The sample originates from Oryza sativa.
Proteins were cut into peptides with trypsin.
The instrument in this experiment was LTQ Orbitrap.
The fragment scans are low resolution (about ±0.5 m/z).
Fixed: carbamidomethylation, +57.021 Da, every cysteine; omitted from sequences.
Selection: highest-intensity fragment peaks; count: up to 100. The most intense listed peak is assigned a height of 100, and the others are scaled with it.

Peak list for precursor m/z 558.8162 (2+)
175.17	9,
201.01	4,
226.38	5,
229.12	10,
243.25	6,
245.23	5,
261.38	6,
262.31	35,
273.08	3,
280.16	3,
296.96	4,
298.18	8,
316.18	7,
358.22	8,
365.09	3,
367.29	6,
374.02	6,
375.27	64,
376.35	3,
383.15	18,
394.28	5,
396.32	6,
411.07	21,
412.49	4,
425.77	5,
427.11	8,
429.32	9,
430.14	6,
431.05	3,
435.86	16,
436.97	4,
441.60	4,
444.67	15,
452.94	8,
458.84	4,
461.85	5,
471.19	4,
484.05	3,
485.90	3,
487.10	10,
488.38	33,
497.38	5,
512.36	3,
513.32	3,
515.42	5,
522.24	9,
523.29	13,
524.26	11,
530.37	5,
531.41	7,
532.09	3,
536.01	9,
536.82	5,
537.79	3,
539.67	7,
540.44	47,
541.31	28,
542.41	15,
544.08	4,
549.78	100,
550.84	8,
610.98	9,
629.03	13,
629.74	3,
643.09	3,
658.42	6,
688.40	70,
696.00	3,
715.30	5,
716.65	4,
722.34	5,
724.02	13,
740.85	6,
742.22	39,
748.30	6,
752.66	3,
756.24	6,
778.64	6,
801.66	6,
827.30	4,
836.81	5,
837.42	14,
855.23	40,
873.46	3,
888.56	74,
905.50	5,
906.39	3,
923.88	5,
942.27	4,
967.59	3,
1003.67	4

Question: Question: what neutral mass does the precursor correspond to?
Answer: The expression (m/z − 1.00728) × 2 evaluates to 1115.618 Da.

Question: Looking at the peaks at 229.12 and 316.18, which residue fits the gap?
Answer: The two peaks differ by 87.06; this matches serine (S), residue mass 87.03.

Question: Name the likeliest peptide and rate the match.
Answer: LDSLEALLSR (high)

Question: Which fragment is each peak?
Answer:
549.78: parent-18^2
888.56: y8
688.40: y6
375.27: y3
742.22: b7
262.31: y2
488.38: y4
411.07: b4-18
435.86: y8-18^2
444.67: y8^2
837.42: b8-18
229.12: b2
429.32: b4
175.17: y1
358.22: y3-17
298.18: b3-18
316.18: b3
1003.67: y9
376.35: y3 iso1

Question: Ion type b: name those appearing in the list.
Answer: b2, b3, b4 and b7.